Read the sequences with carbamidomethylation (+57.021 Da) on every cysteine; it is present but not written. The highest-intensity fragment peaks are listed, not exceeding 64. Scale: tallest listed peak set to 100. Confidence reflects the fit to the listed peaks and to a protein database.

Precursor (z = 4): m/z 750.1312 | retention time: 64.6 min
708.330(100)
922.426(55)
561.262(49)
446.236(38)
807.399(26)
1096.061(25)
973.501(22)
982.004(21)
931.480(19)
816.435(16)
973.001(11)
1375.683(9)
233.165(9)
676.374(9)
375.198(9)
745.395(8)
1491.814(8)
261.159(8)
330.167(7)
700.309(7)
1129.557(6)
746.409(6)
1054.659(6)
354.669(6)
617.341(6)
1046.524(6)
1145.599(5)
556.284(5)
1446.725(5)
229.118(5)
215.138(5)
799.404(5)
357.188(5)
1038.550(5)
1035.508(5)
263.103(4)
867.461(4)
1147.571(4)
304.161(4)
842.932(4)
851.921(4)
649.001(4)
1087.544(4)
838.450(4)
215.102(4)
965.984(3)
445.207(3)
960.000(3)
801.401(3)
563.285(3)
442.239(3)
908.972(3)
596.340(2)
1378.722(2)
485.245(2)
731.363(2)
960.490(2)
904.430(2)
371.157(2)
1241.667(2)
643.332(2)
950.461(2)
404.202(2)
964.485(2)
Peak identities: {"y2+": 304.161, "y4+": 446.236, "y5+": 561.262, "y6+": 708.330, "y6++": 354.669, "y7+": 807.399, "y7++": 404.202, "y8+": 922.426, "y9+": 1035.508, "b2+": 261.159, "b3+": 375.198, "b4+": 617.341, "b5+": 745.395, "b6+": 816.435, "b10+": 1241.667, "b11+": 1378.722, "b12+": 1491.814, "b12++": 746.409, "b14++": 838.450, "b16++": 931.480, "b17++": 982.004, "b18++": 1038.550, "b19++": 1096.061, "b20++": 1145.599, "y15-H2O++": 801.401, "b3-H2O+": 357.188, "b6-NH3+": 799.404, "b9-NH3++": 563.285, "b17-H2O++": 973.001, "b19-NH3++": 1087.544, "a2+": 233.165, "int. DV": 215.102, "int. TL": 215.138, "int. LD": 229.118, "int. FD": 263.103, "int. TLD": 330.167, "int. PSGE": 371.157, "int. K[+114.0429]QA": 442.239, "int. NK[+114.0429]Q": 485.245, "int. NK[+114.0429]QA": 556.284, "int. PQTVHL": 676.374, "b17-H2O++ iso1": 973.501}
What it could be: {"FLNK[+114.0429]QAPQTVHLPSGETLDVFDAAER": "99%"}
Mods: a diglycine remnant of ubiquitin on K4
Formula: C132H205N37O43
Bond coverage: 17 of 25
Source protein: Cytoplasmic aconitate hydratase (Aco1, P28271)
Residues: 733-758
Protein's organism: Mus musculus
Precursor neutral mass: 2996.496 Da

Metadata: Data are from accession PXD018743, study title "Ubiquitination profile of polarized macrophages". The analysed material came from Mus musculus. Conditions of this sample: material: macrophages; treatment: interleukin-4; extract: K-ε-GG ubiquitin remnant peptide enrichment. The sample was digested using trypsin. The mass spectrometer used was Q Exactive, with HCD as the fragmentation method.